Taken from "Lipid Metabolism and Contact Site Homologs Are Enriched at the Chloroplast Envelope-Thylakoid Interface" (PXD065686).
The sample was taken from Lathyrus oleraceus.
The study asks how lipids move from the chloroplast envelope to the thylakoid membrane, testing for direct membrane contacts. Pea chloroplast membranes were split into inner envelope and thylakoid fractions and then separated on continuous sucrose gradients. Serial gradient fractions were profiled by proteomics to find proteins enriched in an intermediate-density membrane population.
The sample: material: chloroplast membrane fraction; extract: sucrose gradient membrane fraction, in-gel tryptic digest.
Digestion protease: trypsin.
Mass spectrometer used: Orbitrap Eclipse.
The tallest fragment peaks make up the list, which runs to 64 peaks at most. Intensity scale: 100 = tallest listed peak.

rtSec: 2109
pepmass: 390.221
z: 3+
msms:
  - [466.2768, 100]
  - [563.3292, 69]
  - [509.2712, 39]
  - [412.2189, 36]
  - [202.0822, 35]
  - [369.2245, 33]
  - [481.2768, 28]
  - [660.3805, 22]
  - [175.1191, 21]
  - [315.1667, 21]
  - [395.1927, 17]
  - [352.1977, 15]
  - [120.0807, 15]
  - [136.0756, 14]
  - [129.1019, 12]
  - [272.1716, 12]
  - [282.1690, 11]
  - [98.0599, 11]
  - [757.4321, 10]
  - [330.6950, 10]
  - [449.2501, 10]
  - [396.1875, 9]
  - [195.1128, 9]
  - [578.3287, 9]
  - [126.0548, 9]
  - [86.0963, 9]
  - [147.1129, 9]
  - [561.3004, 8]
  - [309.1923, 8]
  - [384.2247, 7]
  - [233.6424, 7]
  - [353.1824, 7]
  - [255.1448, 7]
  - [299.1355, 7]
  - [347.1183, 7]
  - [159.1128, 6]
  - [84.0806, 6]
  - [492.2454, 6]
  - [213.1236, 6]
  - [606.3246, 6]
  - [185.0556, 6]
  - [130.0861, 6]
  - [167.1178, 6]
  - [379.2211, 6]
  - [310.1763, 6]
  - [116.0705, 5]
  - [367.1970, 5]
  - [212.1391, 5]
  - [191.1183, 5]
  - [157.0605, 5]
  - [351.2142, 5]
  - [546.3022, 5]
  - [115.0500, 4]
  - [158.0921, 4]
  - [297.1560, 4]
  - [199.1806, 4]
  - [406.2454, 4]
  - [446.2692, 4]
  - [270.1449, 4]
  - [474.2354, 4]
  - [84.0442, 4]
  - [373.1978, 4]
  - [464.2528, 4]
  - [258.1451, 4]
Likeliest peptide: SNLPPPPPPPR
Confidence: 0.99
Mods: none
Chemical formula: C54H85N15O14
Explained intensity: 74%
Bonds covered: 9 of 10
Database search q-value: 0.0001
Precursor neutral mass: 1167.641 Da
Order not shown by the fragments: S1-N2
Interpreted peaks: 86.0963: immonium L/I, 158.0921: y1-NH3, 167.1178: internal PP-CO, 175.1191: y1, 185.0556: b2-NH3, 195.1128: internal PP, 202.0822: b2, 233.6424: y4(2+), 255.1448: y2-NH3, 272.1716: y2, 282.1690: y5(2+), 297.1560: b3-H2O, 315.1667: b3, 330.6950: y6(2+), 351.2142: y3-H2O, 352.1977: y3-NH3, 369.2245: y3, 379.2211: y7(2+), 384.2247: a4, 395.1927: b4-NH3, 412.2189: b4, 449.2501: y4-NH3, 466.2768: y4, 481.2768: a5, 492.2454: b5-NH3, 509.2712: b5, 546.3022: y5-NH3, 563.3292: y5, 578.3287: a6, 606.3246: b6, 660.3805: y6, 757.4321: y7